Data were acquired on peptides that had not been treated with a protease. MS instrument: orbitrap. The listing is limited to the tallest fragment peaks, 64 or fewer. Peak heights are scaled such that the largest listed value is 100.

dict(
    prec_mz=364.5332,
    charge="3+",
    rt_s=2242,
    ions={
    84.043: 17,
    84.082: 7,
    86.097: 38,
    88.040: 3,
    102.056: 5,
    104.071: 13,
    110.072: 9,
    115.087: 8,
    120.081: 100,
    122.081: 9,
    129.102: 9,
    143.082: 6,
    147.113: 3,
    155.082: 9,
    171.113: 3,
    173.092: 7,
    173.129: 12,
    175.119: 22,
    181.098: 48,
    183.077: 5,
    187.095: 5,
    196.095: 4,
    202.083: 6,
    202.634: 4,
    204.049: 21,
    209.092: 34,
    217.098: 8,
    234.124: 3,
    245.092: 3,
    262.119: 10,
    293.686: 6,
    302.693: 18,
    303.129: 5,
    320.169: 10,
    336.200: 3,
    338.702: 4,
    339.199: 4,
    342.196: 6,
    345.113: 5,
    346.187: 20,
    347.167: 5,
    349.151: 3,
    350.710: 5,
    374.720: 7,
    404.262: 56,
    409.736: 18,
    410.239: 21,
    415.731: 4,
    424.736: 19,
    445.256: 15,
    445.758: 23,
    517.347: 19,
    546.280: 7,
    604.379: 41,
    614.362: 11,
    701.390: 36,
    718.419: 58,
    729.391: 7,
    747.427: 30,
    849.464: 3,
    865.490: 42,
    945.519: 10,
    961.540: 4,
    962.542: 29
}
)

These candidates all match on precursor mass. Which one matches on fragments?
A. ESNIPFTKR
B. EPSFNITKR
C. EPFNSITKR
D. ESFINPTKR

C fits best. Number of matched b and y ions: 4 for A, 6 for B, 9 for C and 4 for D.

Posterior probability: 99%
Marked peaks: {"120.081": "imm. F", "718.419": "y6", "404.262": "y3", "865.490": "y7", "604.379": "y5", "86.097": "imm. L/I", "701.390": "y6-NH3", "209.092": "b2-H2O", "962.542": "y8", "175.119": "y1", "517.347": "y4", "424.736": "y7-NH3^2+", "302.693": "y5^2+", "84.043": "imm. E-H2O", "262.119": "internal FN", "945.519": "y8-NH3", "84.082": "imm. K-NH3", "202.083": "internal NS", "293.686": "y5-H2O^2+", "102.056": "a1", "350.710": "y6-H2O^2+", "202.634": "y3^2+", "234.124": "internal FN-CO", "349.151": "internal FNS"}